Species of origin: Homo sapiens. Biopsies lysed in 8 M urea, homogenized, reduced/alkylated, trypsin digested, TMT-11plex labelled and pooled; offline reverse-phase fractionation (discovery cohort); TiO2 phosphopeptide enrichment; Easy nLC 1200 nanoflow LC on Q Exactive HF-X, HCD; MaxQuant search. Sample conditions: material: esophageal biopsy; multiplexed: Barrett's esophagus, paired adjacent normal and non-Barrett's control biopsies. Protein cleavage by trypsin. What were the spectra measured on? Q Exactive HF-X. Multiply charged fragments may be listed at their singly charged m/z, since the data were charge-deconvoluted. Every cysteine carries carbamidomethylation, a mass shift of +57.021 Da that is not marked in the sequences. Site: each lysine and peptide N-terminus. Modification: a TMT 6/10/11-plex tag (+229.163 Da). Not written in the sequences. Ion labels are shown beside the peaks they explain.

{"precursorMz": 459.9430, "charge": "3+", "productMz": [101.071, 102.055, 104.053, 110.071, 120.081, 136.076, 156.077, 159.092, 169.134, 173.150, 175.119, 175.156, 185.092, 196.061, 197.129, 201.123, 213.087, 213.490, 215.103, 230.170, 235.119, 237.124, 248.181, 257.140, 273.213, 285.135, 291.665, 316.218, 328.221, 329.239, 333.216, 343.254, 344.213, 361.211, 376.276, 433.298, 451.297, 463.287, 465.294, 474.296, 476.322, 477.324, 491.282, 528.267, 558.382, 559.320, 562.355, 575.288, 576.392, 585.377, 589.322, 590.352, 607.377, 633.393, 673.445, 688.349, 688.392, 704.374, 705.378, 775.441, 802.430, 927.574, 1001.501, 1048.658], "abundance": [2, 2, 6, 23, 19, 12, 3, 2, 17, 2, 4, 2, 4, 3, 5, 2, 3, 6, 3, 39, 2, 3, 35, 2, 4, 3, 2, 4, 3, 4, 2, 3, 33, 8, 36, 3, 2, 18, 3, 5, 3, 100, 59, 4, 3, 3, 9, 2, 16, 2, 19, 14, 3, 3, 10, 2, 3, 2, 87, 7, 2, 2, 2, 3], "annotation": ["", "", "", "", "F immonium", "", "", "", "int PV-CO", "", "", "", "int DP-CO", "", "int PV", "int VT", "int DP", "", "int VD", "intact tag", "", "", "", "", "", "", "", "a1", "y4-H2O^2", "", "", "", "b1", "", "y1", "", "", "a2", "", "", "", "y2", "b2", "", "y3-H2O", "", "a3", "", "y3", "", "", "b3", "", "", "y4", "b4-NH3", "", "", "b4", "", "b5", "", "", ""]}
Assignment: NFVDPVTK
Reliability: very high, 99%
Lower-ranked matches: -
Formula: C58[13C]8H106N12[15N]2O17; Calculated monoisotopic mass: 1376.8069 Da; Precursor error: +0.2 ppm; Intensity explained: 70%; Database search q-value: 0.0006; From protein: Desmoplakin (DSP, P15924); Protein positions: 2171-2178; Organism: Homo sapiens; Measured neutral mass: 1376.807 Da; Order not shown by the fragments: none